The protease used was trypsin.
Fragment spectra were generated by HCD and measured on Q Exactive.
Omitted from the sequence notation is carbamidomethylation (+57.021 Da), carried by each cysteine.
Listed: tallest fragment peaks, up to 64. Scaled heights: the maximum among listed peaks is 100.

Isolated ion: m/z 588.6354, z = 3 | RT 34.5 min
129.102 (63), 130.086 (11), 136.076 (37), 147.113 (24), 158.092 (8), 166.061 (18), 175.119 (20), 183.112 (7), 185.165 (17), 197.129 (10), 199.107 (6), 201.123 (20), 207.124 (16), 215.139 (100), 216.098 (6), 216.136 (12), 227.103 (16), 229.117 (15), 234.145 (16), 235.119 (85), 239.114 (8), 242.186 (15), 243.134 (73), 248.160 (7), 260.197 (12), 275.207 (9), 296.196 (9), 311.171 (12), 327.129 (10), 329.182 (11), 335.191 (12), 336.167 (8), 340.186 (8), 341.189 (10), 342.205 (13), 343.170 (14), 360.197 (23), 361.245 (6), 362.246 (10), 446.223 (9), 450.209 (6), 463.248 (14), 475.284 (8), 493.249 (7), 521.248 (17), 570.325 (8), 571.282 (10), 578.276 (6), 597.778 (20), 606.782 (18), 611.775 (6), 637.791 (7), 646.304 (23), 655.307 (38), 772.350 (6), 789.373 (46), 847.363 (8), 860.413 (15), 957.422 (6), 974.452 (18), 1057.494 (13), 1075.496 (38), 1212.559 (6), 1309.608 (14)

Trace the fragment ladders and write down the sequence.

Neutral mass 1762.884 Da (precursor m/z 588.6354, 3+).

The y series goes from the C-terminus, and its starting value is water plus a proton (19.018):
y1 147.113: +128.095 = K
y2 234.145: +87.032 = S
y3 335.191: +101.046 = T
y4 463.248: +128.057 = Q
y5 578.276: +115.028 = D
y7 789.373: +211.097 = a gap consistent with N + P
y8 860.413: +71.040 = A
y9 974.452: +114.039 = N
y10 1075.496: +101.044 = T
y11 1212.559: +137.063 = H
y12 1309.608: +97.049 = P
How far from the last y ion to MH+? 454.28 = a gap (residues unknown)

b series, reading in from the N-terminus, initial value a proton (1.007):
b2 243.134: +242.127 = a gap consistent with E + L/I, or K + N
b3 342.205: +99.071 = V

From b 342.205, y 1309.608 and the neutral mass: 113.09 = L/I

From these steps alone: [242.127 Da]VLPHTNA[211.097 Da]DQTSK. L = Leu or Ile.

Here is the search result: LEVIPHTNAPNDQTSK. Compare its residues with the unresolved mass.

242.127 = LE (calculated 242.127)
211.097 = PN (calculated 211.096)
Whole peptide: calculated 1762.885 Da, measured 1762.884.

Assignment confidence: almost certain, 99%
Fragment matches:
mz,ion
147.113,y1
234.145,y2
335.191,y3
463.248,y4
578.276,y5
789.373,y7
860.413,y8
974.452,y9
1075.496,y10
1212.559,y11
606.782,y11++
1309.608,y12
655.307,y12++
243.134,b2
342.205,b3
129.102,y1-H2O
130.086,y1-NH3
216.136,y2-H2O
446.223,y4-NH3
772.350,y7-NH3
957.422,y9-NH3
1057.494,y10-H2O
597.778,y11-H2O++
646.304,y12-H2O++
215.139,a2
201.123,internal-EV-CO
207.124,internal-PH-CO
216.098,internal-TN
229.117,internal-EV
235.119,internal-PH
239.114,internal-HT
327.129,internal-PND
336.167,internal-PHT
450.209,internal-PHTN
521.248,internal-PHTNA